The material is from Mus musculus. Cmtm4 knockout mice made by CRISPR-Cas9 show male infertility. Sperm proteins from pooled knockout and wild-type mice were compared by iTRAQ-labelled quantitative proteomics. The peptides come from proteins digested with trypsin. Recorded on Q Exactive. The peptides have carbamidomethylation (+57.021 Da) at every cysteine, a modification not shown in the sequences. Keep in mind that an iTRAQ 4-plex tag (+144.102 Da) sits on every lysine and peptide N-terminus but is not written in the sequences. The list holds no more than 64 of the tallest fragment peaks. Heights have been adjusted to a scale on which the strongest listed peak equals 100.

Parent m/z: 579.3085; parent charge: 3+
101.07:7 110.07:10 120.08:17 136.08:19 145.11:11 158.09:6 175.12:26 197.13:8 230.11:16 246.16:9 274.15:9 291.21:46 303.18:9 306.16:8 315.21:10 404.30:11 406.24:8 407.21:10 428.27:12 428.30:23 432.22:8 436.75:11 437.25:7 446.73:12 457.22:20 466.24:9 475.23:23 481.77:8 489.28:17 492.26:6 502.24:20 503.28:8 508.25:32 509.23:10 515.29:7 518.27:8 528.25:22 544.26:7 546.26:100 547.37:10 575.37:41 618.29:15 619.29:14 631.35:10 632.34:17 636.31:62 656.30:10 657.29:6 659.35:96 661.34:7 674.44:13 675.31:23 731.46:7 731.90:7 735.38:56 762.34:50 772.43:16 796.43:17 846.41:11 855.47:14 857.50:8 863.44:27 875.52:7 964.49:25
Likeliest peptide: DNTALLTQVQTTMR
Confidence in the match: 99%
Modifications: only the fixed ones; Elemental formula: C69[13C]3H126N21[15N]O25S; Intensity explained: 53%; Source protein: Dynactin subunit 2 (Dctn2, Q99KJ8); Protein positions: 367-380; Neutral mass: 1734.904 Da; Residues the ladder does not order: D1-T3
Assignments:
* 101.07 = imm. Q
* 145.11 = tag ion
* 158.09 = y1-NH3
* 175.12 = y1
* 230.11 = internal TQ
* 306.16 = y2
* 407.21 = y3
* 432.22 = y7²⁺
* 457.22 = b3-H2O
* 475.23 = b3
* 508.25 = y4
* 518.27 = a4
* 528.25 = b4-H2O
* 546.26 = b4
* 619.29 = y5-NH3
* 631.35 = y11²⁺
* 636.31 = y5
* 659.35 = b5
* 735.38 = y6
* 772.43 = b6
* 846.41 = y7-NH3
* 855.47 = b7-H2O
* 863.44 = y7
* 964.49 = y8